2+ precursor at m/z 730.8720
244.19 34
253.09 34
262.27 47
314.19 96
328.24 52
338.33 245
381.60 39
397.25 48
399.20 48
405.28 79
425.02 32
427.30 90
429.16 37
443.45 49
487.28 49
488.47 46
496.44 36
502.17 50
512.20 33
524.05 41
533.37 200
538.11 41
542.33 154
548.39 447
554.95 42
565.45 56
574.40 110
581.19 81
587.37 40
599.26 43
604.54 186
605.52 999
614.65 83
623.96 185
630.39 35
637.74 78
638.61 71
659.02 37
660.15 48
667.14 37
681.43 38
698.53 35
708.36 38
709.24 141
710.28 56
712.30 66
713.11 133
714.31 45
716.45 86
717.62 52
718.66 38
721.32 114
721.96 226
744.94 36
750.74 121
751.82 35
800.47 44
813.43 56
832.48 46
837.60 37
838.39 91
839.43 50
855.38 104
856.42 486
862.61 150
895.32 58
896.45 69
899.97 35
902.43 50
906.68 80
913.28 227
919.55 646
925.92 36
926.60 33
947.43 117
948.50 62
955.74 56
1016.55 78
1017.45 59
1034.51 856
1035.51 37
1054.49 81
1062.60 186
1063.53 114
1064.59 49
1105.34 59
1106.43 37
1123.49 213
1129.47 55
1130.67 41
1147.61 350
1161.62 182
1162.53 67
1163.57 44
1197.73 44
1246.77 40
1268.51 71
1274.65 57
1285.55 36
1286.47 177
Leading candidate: VDVLDGQEGPLYR
Probability correct: 99%
Chemical formula: C64H101N17O22
Share of listed intensity explained: 59%
Bonds covered: 9 of 12
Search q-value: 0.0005
Protein: R-phenyllactate dehydratase beta subunit (fldC, A0A136WEH2)
Taxon: Anaerotignum neopropionicum
Explained peaks:
605.52 y5
1034.51 y9
919.55 y8
856.42 b8
548.39 y4
1147.61 y10
338.33 y2
913.28 b9
721.96 p-H2O^2
1123.49 b11
623.96 y11^2
1286.47 b12
542.33 b5
862.61 y7
709.24 b7-H2O
574.40 y10^2
314.19 b3
838.39 b8-H2O
427.30 b4
716.45 y6-H2O
581.19 b6-H2O
1016.55 y9-H2O
896.45 b9-NH3
717.62 y6-H2O M+1
599.26 b6
587.37 y5-H2O
1246.77 y11
1035.51 y9 M+1

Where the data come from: The study covers Acetobacterium wieringae and Anaerotignum neopropionicum DSM 3847. Experimental condition: strain: Acetobacterium wieringae strain JM + Anaerotignum neopropionicum DSM 3847; material: cell pellet; treatment: carbon monoxide with 20 mM acetate; medium: basal medium with 1 mM formate, 0.1 g/L yeast extract, 20 mM acetate, CO/N2/CO2 (50:30:20) headspace; time: day 15; extract: SDS lysate, in-gel trypsin digest; fraction: gel slice 3. Digestion protease: trypsin. Fragmentation: CID; instrument: LTQ Orbitrap. Fragment masses are of low resolution, good to about 0.5 m/z.